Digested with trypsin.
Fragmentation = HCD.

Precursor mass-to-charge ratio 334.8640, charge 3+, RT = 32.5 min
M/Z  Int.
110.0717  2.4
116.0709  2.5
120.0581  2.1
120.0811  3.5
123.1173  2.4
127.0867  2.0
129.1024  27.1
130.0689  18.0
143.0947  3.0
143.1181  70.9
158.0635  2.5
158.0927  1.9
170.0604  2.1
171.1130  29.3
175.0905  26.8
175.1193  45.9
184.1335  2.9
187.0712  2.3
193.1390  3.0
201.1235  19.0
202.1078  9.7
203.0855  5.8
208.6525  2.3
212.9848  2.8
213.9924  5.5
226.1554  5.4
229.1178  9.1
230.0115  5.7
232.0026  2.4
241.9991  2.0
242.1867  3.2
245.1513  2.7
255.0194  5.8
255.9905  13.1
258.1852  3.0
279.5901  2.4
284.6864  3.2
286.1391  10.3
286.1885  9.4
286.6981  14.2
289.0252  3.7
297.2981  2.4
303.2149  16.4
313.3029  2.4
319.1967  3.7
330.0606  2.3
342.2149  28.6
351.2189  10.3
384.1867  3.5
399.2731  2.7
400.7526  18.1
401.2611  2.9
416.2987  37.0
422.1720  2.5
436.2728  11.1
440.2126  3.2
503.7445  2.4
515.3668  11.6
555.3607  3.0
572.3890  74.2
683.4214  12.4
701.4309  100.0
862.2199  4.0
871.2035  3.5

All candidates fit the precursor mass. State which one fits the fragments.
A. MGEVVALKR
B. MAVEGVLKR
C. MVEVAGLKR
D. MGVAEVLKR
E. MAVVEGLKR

The peptide is MAVEGVLKR (B). b and y ions matched in the spectrum: 5 for A, 13 for B, 5 for C, 7 for D and 9 for E.

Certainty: confident
Peaks accounted for: 175.12: y1, 303.21: y2, 416.30: y3, 208.65: y3²⁺, 515.37: y4, 258.19: y4²⁺, 572.39: y5, 286.70: y5²⁺, 701.43: y6, 351.22: y6²⁺, 400.75: y7²⁺, 436.27: y8²⁺, 203.09: b2, 158.09: y1-NH3, 286.19: y2-NH3, 399.27: y3-NH3, 555.36: y5-NH3, 683.42: y6-H2O, 342.21: y6-H2O²⁺, 175.09: a2, 143.12: AV-CO internal, 171.11: AV internal, 187.07: EG internal, 201.12: VE-CO internal, 229.12: VE internal, 242.19: LK internal, 286.14: VEG internal